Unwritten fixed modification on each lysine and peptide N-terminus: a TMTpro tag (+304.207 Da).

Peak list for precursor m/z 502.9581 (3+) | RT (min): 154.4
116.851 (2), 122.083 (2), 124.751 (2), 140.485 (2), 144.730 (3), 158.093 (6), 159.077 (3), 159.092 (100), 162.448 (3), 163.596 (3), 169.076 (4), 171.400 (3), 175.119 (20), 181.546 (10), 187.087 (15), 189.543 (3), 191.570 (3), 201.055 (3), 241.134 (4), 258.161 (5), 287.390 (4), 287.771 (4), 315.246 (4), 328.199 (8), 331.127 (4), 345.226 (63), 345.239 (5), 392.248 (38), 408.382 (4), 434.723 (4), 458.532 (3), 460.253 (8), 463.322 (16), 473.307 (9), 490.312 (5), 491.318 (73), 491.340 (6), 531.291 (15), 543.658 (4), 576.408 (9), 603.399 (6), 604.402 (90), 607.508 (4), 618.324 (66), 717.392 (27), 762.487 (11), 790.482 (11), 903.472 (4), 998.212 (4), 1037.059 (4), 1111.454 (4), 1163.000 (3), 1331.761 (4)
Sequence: SVLWVSADGLR, probability 0.99
PTMs: only the fixed ones
Molecular formula: C62[13C]7H112N16[15N]2O19
Monoisotopic mass: 1505.8527 Da
Precursor mass error: -0.1 ppm
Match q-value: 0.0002
Protein match: Numb-like protein (Numbl, O08919)
Position in protein: 116-126
Organism: Mus musculus
Precursor neutral mass: 1505.852 Da
Peak annotations: 159.09 = immonium W, 604.40 = b3, 491.32 = b2, 618.32 = y6, 345.23 = y3, 392.25 = b1, 717.39 = y7, 175.12 = y1, 463.32 = a2, 531.29 = y5, 790.48 = b4, 762.49 = a4, 576.41 = a3, 473.31 = b2-H2O, 328.20 = y3-NH3, 460.25 = y4, 158.09 = y1-NH3, 903.47 = y8, 331.13 = SADG internal, 159.08 = SA internal

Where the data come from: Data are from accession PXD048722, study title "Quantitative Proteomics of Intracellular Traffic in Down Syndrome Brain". Species of origin: Mus musculus. The sample: strain: Ts65Dn x B6C3F1 offspring; material: cerebral cortex synaptic fraction; extract: Triton-insoluble synaptic fraction. Digestion: trypsin. The mass spectrometer used for acquisition was Orbitrap Fusion.